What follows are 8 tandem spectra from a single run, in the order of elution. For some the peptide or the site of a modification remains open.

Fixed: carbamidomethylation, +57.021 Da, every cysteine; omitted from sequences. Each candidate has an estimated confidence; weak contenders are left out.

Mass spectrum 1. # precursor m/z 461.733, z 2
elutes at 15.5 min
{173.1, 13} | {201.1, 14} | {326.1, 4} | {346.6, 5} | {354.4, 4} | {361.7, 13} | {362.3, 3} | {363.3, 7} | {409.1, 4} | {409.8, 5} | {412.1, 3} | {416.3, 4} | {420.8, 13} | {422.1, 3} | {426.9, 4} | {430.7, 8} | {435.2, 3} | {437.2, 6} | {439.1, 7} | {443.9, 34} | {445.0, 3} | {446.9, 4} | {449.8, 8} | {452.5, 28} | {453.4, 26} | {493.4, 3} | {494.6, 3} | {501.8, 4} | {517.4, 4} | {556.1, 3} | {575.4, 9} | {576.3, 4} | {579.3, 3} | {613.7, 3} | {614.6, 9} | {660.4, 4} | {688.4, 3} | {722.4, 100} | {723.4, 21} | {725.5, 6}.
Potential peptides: {"TVM[Oxidation]EEVAK": "moderate"}
What each peak is: 722.4 = y6; 723.4 = y6 iso1; 201.1 = b2; 173.1 = a2; 361.7 = y6^2; 575.4 = y5; 576.3 = y5 iso1

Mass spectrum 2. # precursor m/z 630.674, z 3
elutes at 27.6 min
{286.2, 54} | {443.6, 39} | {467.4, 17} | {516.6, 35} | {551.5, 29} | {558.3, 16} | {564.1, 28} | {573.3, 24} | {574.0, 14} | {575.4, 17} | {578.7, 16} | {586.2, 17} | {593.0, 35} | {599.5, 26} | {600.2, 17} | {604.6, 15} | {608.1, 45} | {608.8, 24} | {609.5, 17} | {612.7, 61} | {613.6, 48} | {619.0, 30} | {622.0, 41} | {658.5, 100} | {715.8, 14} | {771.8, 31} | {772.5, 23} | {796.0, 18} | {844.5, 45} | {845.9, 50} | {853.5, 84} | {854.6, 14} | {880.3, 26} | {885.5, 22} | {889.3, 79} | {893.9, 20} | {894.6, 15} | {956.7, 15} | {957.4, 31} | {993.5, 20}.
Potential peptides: {"LSM[Oxidation]NITITDPTKAEAIR": "high"}
Calculated monoisotopic mass: 1888.9928 Da
Protein: T-complex protein 1 subunit alpha (Tb11.01.8510, Q381B0)
Protein positions: 205-221
What each peak is: 658.5 = y12^2; 889.3 = y16^2; 845.9 = y15^2; 608.1 = y11^2; 443.6 = y8^2; 593.0 = y16^3; 771.8 = y14^2; 551.5 = y10^2; 564.1 = y15^3; 885.5 = y8; 575.4 = b5; 558.3 = b5-NH3 or y15-H2O^3

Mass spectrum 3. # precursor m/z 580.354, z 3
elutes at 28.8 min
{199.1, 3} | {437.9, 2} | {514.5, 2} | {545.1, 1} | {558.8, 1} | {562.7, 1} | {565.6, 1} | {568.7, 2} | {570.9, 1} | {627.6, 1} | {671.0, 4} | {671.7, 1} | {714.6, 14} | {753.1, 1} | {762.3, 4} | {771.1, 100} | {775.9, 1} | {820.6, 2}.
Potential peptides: {"VVLSSTGALALQQVPKK": "high"}
Calculated monoisotopic mass: 1738.0353 Da
Protein: Dihydrolipoyl dehydrogenase (Q04933)
Protein positions: 169-185
What each peak is: 771.1 = y15^2; 714.6 = y14^2; 671.0 = y13^2; 199.1 = b2; 820.6 = y16^2

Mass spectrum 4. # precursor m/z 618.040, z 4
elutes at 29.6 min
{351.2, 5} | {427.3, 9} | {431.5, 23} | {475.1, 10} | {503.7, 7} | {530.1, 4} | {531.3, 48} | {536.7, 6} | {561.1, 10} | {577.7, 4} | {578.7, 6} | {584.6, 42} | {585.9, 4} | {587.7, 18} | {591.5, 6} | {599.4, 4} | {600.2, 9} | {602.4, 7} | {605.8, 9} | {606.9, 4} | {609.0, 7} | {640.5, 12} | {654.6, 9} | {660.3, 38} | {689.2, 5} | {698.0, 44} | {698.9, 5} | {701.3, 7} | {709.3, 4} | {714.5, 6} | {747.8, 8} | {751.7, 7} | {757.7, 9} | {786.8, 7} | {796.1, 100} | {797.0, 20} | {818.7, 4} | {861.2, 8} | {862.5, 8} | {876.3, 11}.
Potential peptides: {"QAEYINCPVDGPFKPDHYRY": "high"}
Calculated monoisotopic mass: 2468.1219 Da
Protein: Adenosylhomocysteinase (Tb11.01.1350, Q383X0)
Protein positions: 418-437
What each peak is: 796.1 = y13^2; 531.3 = y13^3; 698.0 = y11^2; 584.6 = y14^3; 660.3 = y16^3; 640.5 = y10^2; 876.3 = y14^2; 475.1 = b4-NH3; 427.3 = y10^3; 747.8 = y12^2; 701.3 = b6-H2O

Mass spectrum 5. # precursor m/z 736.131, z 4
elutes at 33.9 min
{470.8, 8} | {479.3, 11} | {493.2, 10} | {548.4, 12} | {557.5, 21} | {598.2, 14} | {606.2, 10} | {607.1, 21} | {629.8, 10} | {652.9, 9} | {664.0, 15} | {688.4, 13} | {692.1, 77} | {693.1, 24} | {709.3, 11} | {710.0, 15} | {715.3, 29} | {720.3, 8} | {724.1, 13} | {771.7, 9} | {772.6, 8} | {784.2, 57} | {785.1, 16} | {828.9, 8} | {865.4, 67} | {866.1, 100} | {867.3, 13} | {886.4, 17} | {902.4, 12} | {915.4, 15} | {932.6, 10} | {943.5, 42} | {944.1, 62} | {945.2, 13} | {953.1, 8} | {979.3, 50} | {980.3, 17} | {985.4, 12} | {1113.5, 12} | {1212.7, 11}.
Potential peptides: {"IGSHFETNVAGVYAIGDVVDKGPM[Oxidation]LAHK": "high"}
Calculated monoisotopic mass: 2940.4804 Da
Protein: Dihydrolipoyl dehydrogenase (Q04933)
Protein positions: 309-336
What each peak is: 692.1 = y13^2; 865.4 = y16^2; 784.2 = y15^2; 979.3 = y19^2; 943.5 = y18^2; 557.5 = b11^2; 607.1 = b12^2; 886.4 = b8; 724.1 = b14^2 or y21^3; 688.4 = b13^2; 1113.5 = b11; 985.4 = b9; 1212.7 = b12; 493.2 = b9^2

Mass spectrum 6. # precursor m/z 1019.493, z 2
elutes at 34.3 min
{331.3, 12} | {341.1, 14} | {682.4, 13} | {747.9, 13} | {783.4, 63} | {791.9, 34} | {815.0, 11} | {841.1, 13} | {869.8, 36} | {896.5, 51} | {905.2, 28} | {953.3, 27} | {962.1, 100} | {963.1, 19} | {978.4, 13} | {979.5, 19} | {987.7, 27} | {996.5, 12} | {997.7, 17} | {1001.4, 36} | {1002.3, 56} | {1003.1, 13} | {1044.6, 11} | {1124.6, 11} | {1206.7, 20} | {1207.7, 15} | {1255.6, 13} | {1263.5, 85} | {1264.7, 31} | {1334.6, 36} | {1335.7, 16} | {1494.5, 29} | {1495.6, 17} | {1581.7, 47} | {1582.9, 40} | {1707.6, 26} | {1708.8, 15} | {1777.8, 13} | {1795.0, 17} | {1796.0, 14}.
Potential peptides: {"DNAGVSCAGYFITTHLSPK": "very high"}
Calculated monoisotopic mass: 2036.9626 Da
Protein: Aminopeptidase, putative (Tb11.02.4440, Q385B0)
Protein positions: 468-486
What each peak is: 962.1 = y18^2; 1263.5 = y11; 783.4 = y7; 896.5 = y8; 1581.7 = y14; 1334.6 = y12; 869.8 = y16^2; 1264.7 = y11 iso1; 1494.5 = y13; 905.2 = y17^2; 1707.6 = b16; 1206.7 = y10; 1495.6 = y13 iso1; 1335.7 = y12 iso1; 1708.8 = b16 iso1; 1207.7 = y10 iso1; 341.1 = b4-NH3; 747.9 = y13^2; 682.4 = y6; 1255.6 = b12; 978.4 = b10-NH3; 841.1 = y15^2; 1777.8 = b17-NH3; 331.3 = y3

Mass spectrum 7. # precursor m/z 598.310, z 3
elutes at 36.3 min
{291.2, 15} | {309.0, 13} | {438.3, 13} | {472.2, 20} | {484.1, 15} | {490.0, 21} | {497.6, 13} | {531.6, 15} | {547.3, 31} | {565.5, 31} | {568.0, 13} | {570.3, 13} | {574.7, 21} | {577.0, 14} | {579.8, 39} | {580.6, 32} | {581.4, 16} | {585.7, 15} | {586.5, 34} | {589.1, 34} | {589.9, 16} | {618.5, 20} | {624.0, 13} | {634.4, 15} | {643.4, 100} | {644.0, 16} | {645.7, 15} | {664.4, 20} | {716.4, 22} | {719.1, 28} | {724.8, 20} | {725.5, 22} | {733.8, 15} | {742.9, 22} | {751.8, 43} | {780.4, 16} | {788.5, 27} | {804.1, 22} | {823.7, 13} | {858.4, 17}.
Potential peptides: {"EGGTYGVLVEGLANAAGSK": "very high"}
Calculated monoisotopic mass: 1791.9003 Da
Protein: Aminopeptidase, putative (Tb11.02.4440, Q385B0)
Protein positions: 80-98
What each peak is: 643.4 = y14^2; 751.8 = b16^2; 565.5 = y12^2; 547.3 = y6; 788.5 = y9; 804.1 = y17^2; 664.4 = b7; 618.5 = y7; 780.4 = b17^2; 291.2 = y3; 624.0 = b13^2

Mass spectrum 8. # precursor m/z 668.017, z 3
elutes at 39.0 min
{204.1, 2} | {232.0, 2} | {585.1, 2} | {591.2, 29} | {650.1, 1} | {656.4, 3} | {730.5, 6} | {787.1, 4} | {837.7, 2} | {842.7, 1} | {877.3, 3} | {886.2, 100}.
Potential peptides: {"CAPTLDSDVTDALVGALKR": "low"}
What each peak is: 886.2 = y17^2; 591.2 = y17^3; 730.5 = y14^2; 787.1 = y15^2; 837.7 = y16^2; 232.0 = b2; 204.1 = a2

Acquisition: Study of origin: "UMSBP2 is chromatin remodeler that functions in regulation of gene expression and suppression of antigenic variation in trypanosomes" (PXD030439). The specimen is from Trypanosoma brucei. Conditions of this sample: material: cell lysate; treatment: affinity pull-down with TbUMSBP2 bait; extract: high-salt eluate, SDS-PAGE gel band, tryptic digest. Proteins were digested with trypsin. Acquired on LTQ Orbitrap with CID. Fragment m/z values are accurate only to about 0.5.